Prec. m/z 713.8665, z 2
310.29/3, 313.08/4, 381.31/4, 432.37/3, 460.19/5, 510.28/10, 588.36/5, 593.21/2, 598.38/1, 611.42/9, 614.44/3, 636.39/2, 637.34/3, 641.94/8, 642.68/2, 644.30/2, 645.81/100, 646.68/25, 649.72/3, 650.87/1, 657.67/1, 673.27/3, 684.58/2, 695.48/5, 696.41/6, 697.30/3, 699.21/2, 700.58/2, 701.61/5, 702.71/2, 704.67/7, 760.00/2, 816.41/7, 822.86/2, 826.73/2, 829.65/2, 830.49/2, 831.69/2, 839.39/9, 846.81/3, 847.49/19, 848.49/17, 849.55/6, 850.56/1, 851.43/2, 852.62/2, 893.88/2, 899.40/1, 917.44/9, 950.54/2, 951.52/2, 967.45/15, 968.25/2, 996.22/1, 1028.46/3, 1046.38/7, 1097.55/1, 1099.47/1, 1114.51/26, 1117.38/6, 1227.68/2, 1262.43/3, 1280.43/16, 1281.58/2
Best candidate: GAAIFQEVTEAYK, probability 99%
Calculated monoisotopic mass: 1425.7140 Da
Precursor error: +3.1 ppm
Source protein: J domain-containing protein (A0A8W8K1M0)
Precursor neutral mass: 1425.718 Da
Order not shown by the fragments: G1-A2, E7-V8
Ions assigned: {"1114.51": "y9", "1280.43": "b12", "967.45": "y8", "510.28": "y4", "839.39": "y7", "917.44": "b9", "611.42": "y5", "816.41": "b8", "1046.38": "b10", "1117.38": "b11", "588.36": "b6", "460.19": "b5", "381.31": "y3", "313.08": "b4", "649.72": "y11++", "614.44": "y10++", "310.29": "y2", "432.37": "a5", "1028.46": "b10-H2O", "1227.68": "y10", "968.25": "y8 M+1"}

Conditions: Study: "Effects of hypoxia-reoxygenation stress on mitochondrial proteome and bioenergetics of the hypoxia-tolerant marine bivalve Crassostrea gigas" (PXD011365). organism=Magallana gigas. Gill mitochondria isolated; total proteins separated by 1D PAGE and in-gel trypsin digested (LTQ Orbitrap Classic), or phosphoproteins enriched with Pro-Q Diamond, short 1D PAGE cleanup, in-gel digestion, StageTips; C18 nanoLC, data-dependent CID MS/MS on LTQ Orbitrap Velos. The digest was prepared with trypsin. Acquired with CID fragmentation. Fragment m/z values are accurate only to about 0.5.